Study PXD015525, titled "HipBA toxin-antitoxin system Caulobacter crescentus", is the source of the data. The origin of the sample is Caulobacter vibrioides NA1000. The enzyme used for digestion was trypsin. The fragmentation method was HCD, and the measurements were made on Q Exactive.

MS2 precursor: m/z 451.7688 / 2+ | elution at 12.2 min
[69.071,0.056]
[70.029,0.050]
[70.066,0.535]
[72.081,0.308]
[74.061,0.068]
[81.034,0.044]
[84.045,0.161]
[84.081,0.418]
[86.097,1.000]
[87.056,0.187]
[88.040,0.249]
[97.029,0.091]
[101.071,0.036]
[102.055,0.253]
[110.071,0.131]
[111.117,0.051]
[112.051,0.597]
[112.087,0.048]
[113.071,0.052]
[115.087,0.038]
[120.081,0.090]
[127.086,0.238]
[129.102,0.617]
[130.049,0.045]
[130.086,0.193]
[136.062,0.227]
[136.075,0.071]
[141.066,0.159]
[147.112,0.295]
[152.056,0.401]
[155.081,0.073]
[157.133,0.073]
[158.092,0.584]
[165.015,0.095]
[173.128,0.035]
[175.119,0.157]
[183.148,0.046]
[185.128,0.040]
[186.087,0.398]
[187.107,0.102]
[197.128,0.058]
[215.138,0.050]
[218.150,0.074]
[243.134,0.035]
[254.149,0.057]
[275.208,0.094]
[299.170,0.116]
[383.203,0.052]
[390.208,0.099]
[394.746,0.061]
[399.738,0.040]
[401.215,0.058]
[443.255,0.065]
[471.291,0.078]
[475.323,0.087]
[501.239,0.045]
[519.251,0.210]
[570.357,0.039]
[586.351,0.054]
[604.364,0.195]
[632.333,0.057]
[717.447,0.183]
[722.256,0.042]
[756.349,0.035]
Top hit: NAIESIKK - confident, 99%
Modified residues: none
Formula: C39H71N11O13
Monoisotopic mass: 901.5233 Da
Intensity explained: 49%
Source protein: UPF0339 protein CC_2965 (CC_2965, Q9A478)
Protein positions: 40-47
Organism: Caulobacter vibrioides
Observed mass: 901.523 Da
Order taken from the database: S5-I6
Peak annotations:
84.045	imm. E-H2O
84.081	imm. K-NH3
86.097	imm. L/I
87.056	a1
102.055	imm. E
129.102	y1-H2O
130.086	y1-NH3
147.112	y1
158.092	a2
186.087	b2
275.208	y2
299.170	b3
394.746	y7++
443.255	precursor-NH3++
475.323	y4
586.351	y5-H2O
604.364	y5
717.447	y6